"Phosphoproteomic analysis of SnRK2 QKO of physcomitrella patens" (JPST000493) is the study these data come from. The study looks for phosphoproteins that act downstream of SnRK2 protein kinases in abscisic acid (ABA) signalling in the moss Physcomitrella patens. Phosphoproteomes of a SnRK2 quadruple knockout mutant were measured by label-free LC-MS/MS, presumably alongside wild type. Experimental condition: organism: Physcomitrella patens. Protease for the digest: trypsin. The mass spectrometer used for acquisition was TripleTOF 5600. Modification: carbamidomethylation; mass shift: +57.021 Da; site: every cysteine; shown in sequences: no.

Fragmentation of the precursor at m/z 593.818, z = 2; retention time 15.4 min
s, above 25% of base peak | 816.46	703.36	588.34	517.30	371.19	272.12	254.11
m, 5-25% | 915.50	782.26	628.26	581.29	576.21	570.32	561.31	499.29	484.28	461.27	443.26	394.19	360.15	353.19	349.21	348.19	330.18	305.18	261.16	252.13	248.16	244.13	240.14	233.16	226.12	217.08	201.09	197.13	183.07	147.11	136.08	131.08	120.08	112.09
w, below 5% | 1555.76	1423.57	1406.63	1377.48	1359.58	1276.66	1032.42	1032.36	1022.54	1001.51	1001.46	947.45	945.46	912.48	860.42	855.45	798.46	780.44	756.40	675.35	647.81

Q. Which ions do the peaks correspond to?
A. 248.16: y2, 349.21: y3, 517.30: y5, 588.34: y6, 703.36: y7, 816.46: y8, 201.09: b2, 272.12: b3, 371.19: b4, 484.28: b5, 499.29: y5-H2O, 183.07: b2-H2O, 254.11: b3-H2O, 353.19: b4-H2O, 581.29: b6-H2O, 244.13: a3

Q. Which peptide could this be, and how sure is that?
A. [Acetyl]-ASAVLDAPATTK (prob. 0.99)

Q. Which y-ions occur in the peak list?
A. y2, y3, y5, y6, y7 and y8.